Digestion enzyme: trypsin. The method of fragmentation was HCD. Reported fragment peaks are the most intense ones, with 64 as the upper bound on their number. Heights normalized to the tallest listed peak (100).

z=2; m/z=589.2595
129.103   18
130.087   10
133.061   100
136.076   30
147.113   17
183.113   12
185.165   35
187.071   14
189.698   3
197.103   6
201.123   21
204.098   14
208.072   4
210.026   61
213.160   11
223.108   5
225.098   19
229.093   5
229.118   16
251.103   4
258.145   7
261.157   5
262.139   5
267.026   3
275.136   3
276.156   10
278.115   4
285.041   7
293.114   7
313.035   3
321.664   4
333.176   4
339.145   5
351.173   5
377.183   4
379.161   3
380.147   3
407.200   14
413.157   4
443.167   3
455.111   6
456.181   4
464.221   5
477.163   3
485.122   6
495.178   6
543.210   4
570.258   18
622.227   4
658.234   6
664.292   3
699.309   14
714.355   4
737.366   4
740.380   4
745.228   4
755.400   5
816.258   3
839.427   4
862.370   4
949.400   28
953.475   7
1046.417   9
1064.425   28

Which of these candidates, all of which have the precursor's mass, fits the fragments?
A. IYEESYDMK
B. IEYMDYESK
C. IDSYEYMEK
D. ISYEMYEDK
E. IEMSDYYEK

C, peptide IDSYEYMEK.

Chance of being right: 99%
Marked peaks: y1 = 147.113, y2 = 276.156, y3 = 407.200, y4 = 570.258, y5 = 699.309, y6 = 862.370, y7 = 949.400, y8 = 1064.425, b2 = 229.118, y1-H2O = 129.103, y1-NH3 = 130.087, y2-H2O = 258.145, y8-H2O = 1046.417, a2 = 201.123, SYE internal = 380.147, SYEY internal = 543.210, Y immonium = 136.076